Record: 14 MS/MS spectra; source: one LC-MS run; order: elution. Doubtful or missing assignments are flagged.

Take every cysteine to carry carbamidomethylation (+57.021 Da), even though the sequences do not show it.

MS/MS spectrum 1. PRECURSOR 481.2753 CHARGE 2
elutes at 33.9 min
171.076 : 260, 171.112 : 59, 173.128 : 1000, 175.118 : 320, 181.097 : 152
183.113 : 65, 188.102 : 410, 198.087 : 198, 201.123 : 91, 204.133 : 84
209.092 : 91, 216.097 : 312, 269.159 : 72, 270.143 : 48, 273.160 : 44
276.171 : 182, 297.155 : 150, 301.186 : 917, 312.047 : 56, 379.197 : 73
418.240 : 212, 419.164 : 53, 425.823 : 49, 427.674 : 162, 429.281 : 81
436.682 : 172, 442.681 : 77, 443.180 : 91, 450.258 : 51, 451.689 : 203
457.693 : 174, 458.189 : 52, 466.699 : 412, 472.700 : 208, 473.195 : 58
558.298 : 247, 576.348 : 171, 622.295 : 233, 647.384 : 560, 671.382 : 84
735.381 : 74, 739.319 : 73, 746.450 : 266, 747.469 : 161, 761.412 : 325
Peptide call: NTVAFKPGK, probability 99%
Modifications: none
Matched intensity: 36%
Bonds covered: 6 of 8
Source protein: DNA-binding protein HU-alpha (hupA, Q9HTL0)
Observed mass: 960.536 Da
What each peak is: a2 at 188.102, b2-H2O at 198.087, y2 at 204.133, b2 at 216.097, b3-H2O at 297.155, y3 at 301.186, y4 at 429.281, y5 at 576.348, y6 at 647.384, y7 at 746.450

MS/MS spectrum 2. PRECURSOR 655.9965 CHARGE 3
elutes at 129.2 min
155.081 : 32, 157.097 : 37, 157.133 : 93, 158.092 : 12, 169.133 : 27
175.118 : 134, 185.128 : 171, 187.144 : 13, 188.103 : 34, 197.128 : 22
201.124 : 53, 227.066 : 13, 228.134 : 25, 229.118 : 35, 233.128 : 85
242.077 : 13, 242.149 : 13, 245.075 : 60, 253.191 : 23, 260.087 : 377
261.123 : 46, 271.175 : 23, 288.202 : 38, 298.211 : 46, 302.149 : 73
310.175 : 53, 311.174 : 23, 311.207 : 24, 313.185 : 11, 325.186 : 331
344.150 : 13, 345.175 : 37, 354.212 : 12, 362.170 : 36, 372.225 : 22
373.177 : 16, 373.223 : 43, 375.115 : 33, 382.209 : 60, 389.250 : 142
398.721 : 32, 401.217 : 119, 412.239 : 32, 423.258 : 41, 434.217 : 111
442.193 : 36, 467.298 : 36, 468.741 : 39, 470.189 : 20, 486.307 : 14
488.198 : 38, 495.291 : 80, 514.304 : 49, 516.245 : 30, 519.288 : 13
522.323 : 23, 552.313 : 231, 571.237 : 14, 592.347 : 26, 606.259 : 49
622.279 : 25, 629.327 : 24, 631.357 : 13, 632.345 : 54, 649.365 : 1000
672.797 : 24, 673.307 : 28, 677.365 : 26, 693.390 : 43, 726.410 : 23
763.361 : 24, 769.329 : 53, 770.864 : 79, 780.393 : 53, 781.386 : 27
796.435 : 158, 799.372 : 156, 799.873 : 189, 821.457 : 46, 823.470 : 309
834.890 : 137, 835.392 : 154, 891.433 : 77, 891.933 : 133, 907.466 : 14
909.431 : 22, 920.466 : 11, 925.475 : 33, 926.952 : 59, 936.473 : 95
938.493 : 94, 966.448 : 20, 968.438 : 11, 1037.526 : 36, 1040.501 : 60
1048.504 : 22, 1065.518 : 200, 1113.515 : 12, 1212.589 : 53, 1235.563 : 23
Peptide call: none found
Observed mass: 1964.968 Da

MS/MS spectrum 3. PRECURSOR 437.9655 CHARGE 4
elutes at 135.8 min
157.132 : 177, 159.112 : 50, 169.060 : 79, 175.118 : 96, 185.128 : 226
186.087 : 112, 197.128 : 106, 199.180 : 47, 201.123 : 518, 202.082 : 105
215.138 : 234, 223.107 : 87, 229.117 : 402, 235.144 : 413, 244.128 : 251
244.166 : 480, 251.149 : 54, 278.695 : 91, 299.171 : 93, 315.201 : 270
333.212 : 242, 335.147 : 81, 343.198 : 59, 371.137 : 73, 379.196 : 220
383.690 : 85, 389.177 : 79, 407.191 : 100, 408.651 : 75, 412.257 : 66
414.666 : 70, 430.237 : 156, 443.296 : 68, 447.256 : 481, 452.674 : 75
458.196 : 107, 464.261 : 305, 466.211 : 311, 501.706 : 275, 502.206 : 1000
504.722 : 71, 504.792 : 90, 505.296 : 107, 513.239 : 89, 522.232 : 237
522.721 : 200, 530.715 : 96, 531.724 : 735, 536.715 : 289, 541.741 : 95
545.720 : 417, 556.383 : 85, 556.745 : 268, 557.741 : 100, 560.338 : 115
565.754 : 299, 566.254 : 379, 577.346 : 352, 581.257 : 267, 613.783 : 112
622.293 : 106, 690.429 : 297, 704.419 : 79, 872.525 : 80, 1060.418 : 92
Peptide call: VYSGVLSSGDSVLNSVK + a calcium ion in place of two protons (+37.947 Da) (site open), probability 40%; alternatively something unlisted, probability 60%
Observed mass: 1747.833 Da
What each peak is: a2 at 235.144, internal SGV at 244.128, y3-H2O at 315.201, y3 at 333.212, a4 at 379.196, b4-H2O at 389.177, b4 at 407.191, y4 at 447.256, y10++ at 522.232, y11-H2O++ at 556.745, y5 at 560.338, y11++ at 565.754, y11++ isotope at 566.254, y12-NH3++ at 613.783, y12++ at 622.293

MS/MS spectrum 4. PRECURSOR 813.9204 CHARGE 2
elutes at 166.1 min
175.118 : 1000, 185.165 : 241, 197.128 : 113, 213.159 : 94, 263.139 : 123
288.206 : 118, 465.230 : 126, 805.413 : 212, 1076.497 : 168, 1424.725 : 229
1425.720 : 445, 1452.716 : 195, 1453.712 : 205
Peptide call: LSDRAYVM(+15.99)VTGEIR selected as M+1, probability 80%; alternatively something unlisted, probability 20%
Observed mass: 1625.826 Da (M+1 peak)
What each peak is: y1 at 175.118, internal YV at 263.139, y2 at 288.206, b7 at 805.413, y12 at 1425.720

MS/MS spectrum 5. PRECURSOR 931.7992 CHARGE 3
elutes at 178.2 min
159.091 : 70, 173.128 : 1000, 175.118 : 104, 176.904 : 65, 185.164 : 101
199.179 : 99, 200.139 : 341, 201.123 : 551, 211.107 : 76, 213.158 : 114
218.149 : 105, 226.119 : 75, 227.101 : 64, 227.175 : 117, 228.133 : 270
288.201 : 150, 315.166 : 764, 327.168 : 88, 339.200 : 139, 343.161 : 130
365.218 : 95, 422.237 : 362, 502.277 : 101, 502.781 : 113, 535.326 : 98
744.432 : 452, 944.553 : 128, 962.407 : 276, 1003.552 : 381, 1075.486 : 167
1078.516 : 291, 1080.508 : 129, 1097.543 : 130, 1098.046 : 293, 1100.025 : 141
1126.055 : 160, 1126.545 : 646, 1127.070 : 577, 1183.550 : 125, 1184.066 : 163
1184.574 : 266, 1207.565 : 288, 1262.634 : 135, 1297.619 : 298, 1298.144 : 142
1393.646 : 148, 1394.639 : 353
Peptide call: TVNLDGPPLQAAFDASGNPTQAALGFAK with a sodium ion in place of a proton (+21.982 Da) (unlocalised), probability 40%; alternatively something unlisted, probability 60%
Observed mass: 2792.376 Da
What each peak is: a2 at 173.128, y2-H2O at 200.139, b2 at 201.123, y2 at 218.149, b3 at 315.166, y7++ at 339.200, internal NLD at 343.161, y3 at 365.218, y4 at 422.237, y10++ at 502.277, y10++ isotope at 502.781, y5 at 535.326, y10 at 1003.552, y22++ at 1097.543, y22++ isotope at 1098.046, y23++ at 1126.055, y24++ at 1183.550

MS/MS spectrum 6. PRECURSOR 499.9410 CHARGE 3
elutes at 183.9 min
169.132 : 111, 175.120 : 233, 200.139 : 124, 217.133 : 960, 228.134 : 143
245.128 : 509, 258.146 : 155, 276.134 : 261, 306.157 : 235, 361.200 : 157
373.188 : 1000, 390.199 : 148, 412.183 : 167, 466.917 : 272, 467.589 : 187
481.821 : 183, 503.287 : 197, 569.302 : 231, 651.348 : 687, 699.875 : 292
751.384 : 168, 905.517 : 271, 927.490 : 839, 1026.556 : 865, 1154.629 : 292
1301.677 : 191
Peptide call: VPFQVAAFLLNEK, carrying a sodium ion in place of a proton (+21.982 Da) at an undetermined site, probability 90%
Source protein: Ribonuclease E (rne, Q9HZM8)
Observed mass: 1496.801 Da
What each peak is: a2 at 169.132, internal QV-CO at 200.139, internal PF-CO at 217.133, internal QV at 228.134, internal PF at 245.128, internal FQ at 276.134, internal PFQ at 373.188, y3 at 412.183, y12+++ at 466.917, y10-NH3++ at 569.302, y11++ at 651.348, y12++ at 699.875, y8 at 927.490, y9 at 1026.556, y10 at 1154.629, y11 at 1301.677

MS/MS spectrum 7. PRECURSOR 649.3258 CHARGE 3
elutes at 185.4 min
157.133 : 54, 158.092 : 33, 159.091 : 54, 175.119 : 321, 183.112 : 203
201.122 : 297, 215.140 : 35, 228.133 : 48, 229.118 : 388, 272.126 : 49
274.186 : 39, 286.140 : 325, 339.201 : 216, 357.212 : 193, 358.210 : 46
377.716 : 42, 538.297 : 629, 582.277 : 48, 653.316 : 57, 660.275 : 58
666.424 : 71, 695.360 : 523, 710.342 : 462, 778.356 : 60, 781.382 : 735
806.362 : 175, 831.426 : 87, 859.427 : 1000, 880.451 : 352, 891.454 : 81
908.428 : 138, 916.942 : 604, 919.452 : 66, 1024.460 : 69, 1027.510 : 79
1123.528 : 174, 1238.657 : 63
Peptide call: LDGVGDVQLFGLGDYSLR plus a sodium ion in place of a proton (+21.982 Da), site not determined, probability 90%
Source protein: Efflux pump membrane transporter (mexF, Q9I0Y8)
Observed mass: 1944.956 Da
What each peak is: y1-NH3 at 158.092, y1 at 175.119, a2 at 201.122, internal VQ at 228.133, b2 at 229.118, b3 at 286.140, y3-NH3 at 358.210, y4 at 538.297, y5 at 653.316, y6 at 710.342, y14++ at 781.382, b8 at 806.362, y16++ at 859.427, y8 at 880.451, a9 at 891.454, y17-NH3++ at 908.428, y17++ at 916.942, b9 at 919.452, y9 at 1027.510, b11 at 1123.528

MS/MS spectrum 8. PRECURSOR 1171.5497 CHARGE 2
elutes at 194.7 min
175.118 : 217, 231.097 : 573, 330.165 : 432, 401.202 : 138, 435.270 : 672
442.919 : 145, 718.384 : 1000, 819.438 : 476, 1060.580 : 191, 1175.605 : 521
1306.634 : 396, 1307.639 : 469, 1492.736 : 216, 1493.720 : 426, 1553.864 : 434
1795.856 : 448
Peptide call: TEVAFNSTWMDQLTPADFIR, probability 90%
Modifications: none
Matched intensity: 78%
Bonds covered: 11 of 19
Source protein: Tyrosine--tRNA ligase 2 (tyrS2, Q9I5Q3)
Observed mass: 2341.085 Da
What each peak is: y1 at 175.118, b2 at 231.097, b3 at 330.165, b4 at 401.202, y3 at 435.270, y6 at 718.384, y7 at 819.438, y9 at 1060.580, y10 at 1175.605, y11 at 1306.634, y11 isotope at 1307.639, y12 at 1492.736

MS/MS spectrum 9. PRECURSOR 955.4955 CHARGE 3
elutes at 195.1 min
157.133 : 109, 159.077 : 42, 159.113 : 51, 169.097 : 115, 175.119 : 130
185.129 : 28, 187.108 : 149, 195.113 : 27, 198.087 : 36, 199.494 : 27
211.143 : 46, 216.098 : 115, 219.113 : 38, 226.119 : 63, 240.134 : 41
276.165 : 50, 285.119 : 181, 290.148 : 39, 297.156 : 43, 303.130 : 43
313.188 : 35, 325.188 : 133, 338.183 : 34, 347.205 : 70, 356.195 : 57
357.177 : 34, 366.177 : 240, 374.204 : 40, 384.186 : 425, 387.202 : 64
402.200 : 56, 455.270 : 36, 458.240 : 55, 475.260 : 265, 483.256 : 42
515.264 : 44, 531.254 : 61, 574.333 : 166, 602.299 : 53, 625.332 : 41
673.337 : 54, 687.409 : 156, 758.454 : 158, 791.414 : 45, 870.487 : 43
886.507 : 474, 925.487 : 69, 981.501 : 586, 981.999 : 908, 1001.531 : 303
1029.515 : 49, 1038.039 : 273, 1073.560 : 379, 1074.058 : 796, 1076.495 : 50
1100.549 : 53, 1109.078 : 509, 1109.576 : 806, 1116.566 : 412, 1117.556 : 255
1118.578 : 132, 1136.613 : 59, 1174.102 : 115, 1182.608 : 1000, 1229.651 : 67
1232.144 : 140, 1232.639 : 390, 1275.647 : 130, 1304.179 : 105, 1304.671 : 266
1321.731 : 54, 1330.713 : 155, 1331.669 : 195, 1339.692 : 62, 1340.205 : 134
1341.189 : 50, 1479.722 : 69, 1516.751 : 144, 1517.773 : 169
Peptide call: VSAGSVFAALPLNVGETIDDQALVQATR and a sodium ion in place of a proton (+21.982 Da), position not fixed by the fragments, probability 90%
Source protein: Outer membrane protein assembly factor BamA (opr86, Q9HXY4)
Observed mass: 2863.465 Da
What each peak is: internal AL-CO at 157.133, internal SA at 159.077, a2 at 159.113, b2-H2O at 169.097, y1 at 175.119, internal AL at 185.129, b2 at 187.108, internal SAG-H2O at 198.087, internal LP at 211.143, internal SAG at 216.098, internal FA at 219.113, b3-H2O at 240.134, y2 at 276.165, internal FAA at 290.148, b4-H2O at 297.156, internal SAGS at 303.130, internal QAL at 313.188, internal PLN at 325.188, y3 at 347.205, a5 at 374.204, b5-H2O at 384.186, b5 at 402.200, y4-NH3 at 458.240, y4 at 475.260, b6-H2O at 483.256, y5 at 574.333, y6 at 687.409, y7 at 758.454, y8 at 886.507, y18++ at 981.501, y18++ isotope at 981.999, y9 at 1001.531, y19-NH3++ at 1029.515, y19++ at 1038.039, y20++ at 1073.560, y20++ isotope at 1074.058, y21-NH3++ at 1100.549, y21++ at 1109.078, y21++ isotope at 1109.576, y10 at 1116.566, y22-NH3++ at 1174.102, y22++ at 1182.608, y11 at 1229.651, y23++ at 1232.144, y23++ isotope at 1232.639, y24++ at 1275.647, y25++ at 1304.179, y25++ isotope at 1304.671, y12 at 1330.713, y26++ at 1339.692, y26++ isotope at 1340.205, b16-H2O at 1516.751, b16-NH3 at 1517.773

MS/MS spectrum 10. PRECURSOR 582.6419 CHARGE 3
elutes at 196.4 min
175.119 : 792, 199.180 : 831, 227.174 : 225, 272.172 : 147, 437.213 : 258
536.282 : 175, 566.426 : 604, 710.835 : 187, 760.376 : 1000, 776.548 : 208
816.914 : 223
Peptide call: LLVETLADGLYVFDR with a sodium ion in place of a proton (+21.982 Da) (unlocalised), probability 40%; alternatively something unlisted, probability 60%
Observed mass: 1744.904 Da
What each peak is: y1 at 175.119, a2 at 199.180, b2 at 227.174, y3 at 437.213, y4 at 536.282, y12++ at 710.835, y13++ at 760.376, y14++ at 816.914

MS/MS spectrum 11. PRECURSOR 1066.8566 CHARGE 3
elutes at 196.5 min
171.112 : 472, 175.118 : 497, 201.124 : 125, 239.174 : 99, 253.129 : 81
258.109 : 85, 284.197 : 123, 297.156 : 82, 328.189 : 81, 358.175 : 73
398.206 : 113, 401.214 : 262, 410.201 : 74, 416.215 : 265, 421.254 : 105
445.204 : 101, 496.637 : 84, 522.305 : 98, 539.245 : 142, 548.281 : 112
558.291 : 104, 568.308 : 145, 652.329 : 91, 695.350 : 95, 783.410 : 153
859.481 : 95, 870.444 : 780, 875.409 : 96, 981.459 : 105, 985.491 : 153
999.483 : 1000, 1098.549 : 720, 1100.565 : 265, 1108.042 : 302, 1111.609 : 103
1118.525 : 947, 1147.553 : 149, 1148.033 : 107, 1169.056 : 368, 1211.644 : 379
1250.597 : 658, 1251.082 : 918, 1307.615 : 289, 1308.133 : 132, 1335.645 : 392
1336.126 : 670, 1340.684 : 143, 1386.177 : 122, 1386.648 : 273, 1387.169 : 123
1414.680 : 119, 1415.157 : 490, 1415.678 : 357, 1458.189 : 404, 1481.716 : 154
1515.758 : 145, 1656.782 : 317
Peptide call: AVISGTGLYTPPYSISNDELVESFNTFVR plus a sodium ion in place of a proton (+21.982 Da), site not determined, probability 90%
Observed mass: 3197.548 Da
What each peak is: b2 at 171.112, y1 at 175.118, internal IS at 201.124, b3 at 284.197, internal PPY at 358.175, y3 at 421.254, internal PPYS at 445.204, y4 at 522.305, internal PPYSI at 558.291, b7-H2O at 568.308, y6 at 783.410, y7 at 870.444, y8 at 999.483, y9 at 1098.549, y19++ at 1118.525, y20++ at 1169.056, y10 at 1211.644, y21++ at 1250.597, y23++ at 1335.645, y11 at 1340.684, y24++ at 1386.177, y25++ at 1414.680, y26++ at 1458.189

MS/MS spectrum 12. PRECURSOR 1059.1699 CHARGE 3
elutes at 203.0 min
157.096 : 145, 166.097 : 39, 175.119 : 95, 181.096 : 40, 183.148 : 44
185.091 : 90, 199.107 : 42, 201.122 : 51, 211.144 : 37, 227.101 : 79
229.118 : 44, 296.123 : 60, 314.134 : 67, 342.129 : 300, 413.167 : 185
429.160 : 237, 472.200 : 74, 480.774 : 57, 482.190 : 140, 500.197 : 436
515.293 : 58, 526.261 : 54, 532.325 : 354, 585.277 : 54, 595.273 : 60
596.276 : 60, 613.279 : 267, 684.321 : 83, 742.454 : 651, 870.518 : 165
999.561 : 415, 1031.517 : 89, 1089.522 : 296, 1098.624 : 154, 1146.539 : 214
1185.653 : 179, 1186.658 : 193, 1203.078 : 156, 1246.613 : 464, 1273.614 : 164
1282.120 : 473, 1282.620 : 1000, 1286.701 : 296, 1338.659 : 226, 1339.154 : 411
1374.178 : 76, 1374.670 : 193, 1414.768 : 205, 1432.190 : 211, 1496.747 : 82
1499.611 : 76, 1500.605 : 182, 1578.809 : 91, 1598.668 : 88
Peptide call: SPEDALASLDDFSEVYQTSVEQPLPLFR with a sodium ion in place of a proton (+21.982 Da) (unlocalised), probability 90%
Source protein: DUF934 domain-containing protein (PA1837, Q9I2Q8)
Observed mass: 3174.488 Da
What each peak is: a2 at 157.096, y1 at 175.119, internal PL-CO at 183.148, b2 at 185.091, internal PE-CO at 199.107, internal SL at 201.122, internal PL at 211.144, internal PE at 227.101, internal LD at 229.118, b3-H2O at 296.123, b3 at 314.134, internal PED at 342.129, internal PEDA at 413.167, b4 at 429.160, a5 at 472.200, b5-H2O at 482.190, b5 at 500.197, y4-NH3 at 515.293, y4 at 532.325, b6-H2O at 595.273, b6 at 613.279, b7 at 684.321, y6 at 742.454, y7 at 870.518, y8 at 999.561, y17++ at 1031.517, y9 at 1098.624, y19++ at 1146.539, y10 at 1185.653, y10 isotope at 1186.658, y20++ at 1203.078, y21++ at 1246.613, y22-NH3++ at 1273.614, y22++ at 1282.120, y22++ isotope at 1282.620, y11 at 1286.701, y23++ at 1338.659, y23++ isotope at 1339.154, y24++ at 1374.178, y24++ isotope at 1374.670, y12 at 1414.768, b14 at 1499.611, b15 at 1598.668

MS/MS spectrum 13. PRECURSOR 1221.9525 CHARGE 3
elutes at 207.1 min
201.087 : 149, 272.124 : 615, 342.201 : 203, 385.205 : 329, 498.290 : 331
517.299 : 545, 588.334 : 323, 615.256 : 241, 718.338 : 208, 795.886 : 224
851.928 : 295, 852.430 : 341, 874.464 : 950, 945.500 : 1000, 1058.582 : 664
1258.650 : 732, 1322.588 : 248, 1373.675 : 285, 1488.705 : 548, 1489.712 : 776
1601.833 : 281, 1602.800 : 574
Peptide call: AAELLGTM(+15.99)QGGYNIATLVELLDDAELANTAAEQLK selected as M+1, probability 90%
Modifications: oxidation on M8
Matched intensity: 81%
Bonds covered: 13 of 34
Source protein: Aconitate hydratase B (acnB, Q9I2V5)
Observed mass: 3662.836 Da (M+1 peak)
What each peak is: internal AE at 201.087, b3 at 272.124, internal LVE at 342.201, b4 at 385.205, b5 at 498.290, y4 at 517.299, y5 at 588.334, y8 at 874.464, y9 at 945.500, y10 at 1058.582, y12 at 1258.650, b13 at 1322.588, y13 at 1373.675, y14 at 1488.705, b15-NH3 at 1489.712, y15 at 1601.833

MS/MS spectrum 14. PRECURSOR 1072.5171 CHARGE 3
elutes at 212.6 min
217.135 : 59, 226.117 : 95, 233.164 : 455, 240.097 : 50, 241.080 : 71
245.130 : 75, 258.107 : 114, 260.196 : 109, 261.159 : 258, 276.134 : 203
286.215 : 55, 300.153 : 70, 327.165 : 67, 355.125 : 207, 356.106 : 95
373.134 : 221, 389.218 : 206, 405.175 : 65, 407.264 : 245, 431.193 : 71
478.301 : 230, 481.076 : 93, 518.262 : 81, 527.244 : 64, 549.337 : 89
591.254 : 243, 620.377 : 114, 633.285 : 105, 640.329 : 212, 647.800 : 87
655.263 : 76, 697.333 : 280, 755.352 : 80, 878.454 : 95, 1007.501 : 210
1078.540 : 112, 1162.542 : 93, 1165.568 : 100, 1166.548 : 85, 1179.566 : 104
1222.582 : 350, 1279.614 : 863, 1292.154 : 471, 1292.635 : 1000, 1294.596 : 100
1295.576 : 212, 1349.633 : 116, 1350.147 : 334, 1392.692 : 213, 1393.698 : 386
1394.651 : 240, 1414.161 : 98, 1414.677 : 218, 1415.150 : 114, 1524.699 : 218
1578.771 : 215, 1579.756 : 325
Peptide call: LFQEDPQTEAIVMIGEIGGSAEEEAAAFIK + a sodium ion in place of a proton (+21.982 Da) (site open), probability 90%
Source protein: Succinate--CoA ligase [ADP-forming] subunit alpha (sucD, Q51567)
Observed mass: 3214.529 Da
What each peak is: internal MI-CO at 217.135, internal PQ at 226.117, a2 at 233.164, internal QE-H2O at 240.097, internal MI at 245.130, internal QE at 258.107, y2 at 260.196, b2 at 261.159, internal FQ at 276.134, internal IGE at 300.153, internal PQT at 327.165, internal QED-H2O at 355.125, internal QED at 373.134, b3 at 389.218, internal FQE at 405.175, y3 at 407.264, internal MIGE at 431.193, y4 at 478.301, b4 at 518.262, y5 at 549.337, y6 at 620.377, b5 at 633.285, y8 at 878.454, y9 at 1007.501, y10 at 1078.540, y11 at 1165.568, y23++ at 1179.566, y12 at 1222.582, y13 at 1279.614, b11 at 1294.596, y26++ at 1349.633, y14 at 1392.692, y27++ at 1414.161, b13 at 1524.699, y16 at 1578.771

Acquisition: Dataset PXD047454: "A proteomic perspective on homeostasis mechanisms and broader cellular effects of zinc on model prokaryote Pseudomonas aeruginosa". Species sampled: Pseudomonas aeruginosa PAO1. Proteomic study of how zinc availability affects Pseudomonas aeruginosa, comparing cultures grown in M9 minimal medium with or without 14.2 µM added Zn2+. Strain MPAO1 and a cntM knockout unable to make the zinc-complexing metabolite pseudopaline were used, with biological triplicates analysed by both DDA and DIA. Experimental condition: material: cells; medium: M9 minimal medium; time: 16 h (mid-log phase). Peptides were generated by digestion with trypsin. The mass spectrometer was Q Exactive.